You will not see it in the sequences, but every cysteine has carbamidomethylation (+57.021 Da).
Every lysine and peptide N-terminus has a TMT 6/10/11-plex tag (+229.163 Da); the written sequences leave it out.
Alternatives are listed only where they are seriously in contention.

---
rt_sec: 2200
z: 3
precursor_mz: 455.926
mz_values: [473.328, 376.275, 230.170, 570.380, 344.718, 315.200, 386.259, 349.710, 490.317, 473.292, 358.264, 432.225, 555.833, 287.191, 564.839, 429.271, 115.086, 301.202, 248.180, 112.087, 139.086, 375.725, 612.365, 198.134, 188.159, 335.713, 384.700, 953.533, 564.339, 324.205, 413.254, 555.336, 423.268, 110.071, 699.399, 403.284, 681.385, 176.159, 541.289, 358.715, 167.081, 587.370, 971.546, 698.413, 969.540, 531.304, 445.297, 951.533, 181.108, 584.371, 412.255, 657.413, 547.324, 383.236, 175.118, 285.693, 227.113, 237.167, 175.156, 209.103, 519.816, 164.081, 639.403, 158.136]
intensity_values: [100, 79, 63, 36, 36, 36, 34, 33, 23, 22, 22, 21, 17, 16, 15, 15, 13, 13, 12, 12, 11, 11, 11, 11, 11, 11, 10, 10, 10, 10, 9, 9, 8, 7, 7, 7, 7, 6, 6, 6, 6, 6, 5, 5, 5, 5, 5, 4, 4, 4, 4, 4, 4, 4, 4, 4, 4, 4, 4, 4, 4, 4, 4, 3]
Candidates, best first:
1. GVSRS[Phospho]PPK [secure, 99%]
Theoretical neutral mass: 1364.7583 Da
Share of listed intensity explained: 55%
Backbone bonds with an ion: 7 of 7
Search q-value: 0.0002
Source protein: Smad nuclear-interacting protein 1 (SNIP1, Q8TAD8)
Species: Homo sapiens
Stretches of unproven order: none
Explained peaks: 112.087 = immonium R-NH3 | 230.170 = cleaved tag | 237.167 = y2 2+ | 285.693 = y3 2+ | 287.191 = b1 | 315.200 = b4 2+ | 349.710 = b5-H3PO4 2+ | 358.264 = a2 | 376.275 = y1 | 386.259 = b2 | 423.268 = precursor-H3PO4 3+ | 445.297 = a3 | 473.292 = b3 | 473.328 = y2 | 570.380 = y3 | 612.365 = b4-NH3 | 639.403 = y4-H3PO4 | 698.413 = b5-H3PO4

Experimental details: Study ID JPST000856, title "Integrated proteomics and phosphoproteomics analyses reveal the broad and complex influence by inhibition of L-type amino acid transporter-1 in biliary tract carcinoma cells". This one is from Homo sapiens. The sample: strain: KKU-100; material: biliary tract cancer cells; extract: IMAC phosphopeptide enrichment. The protease used was trypsin. Spectra were acquired on Q Exactive.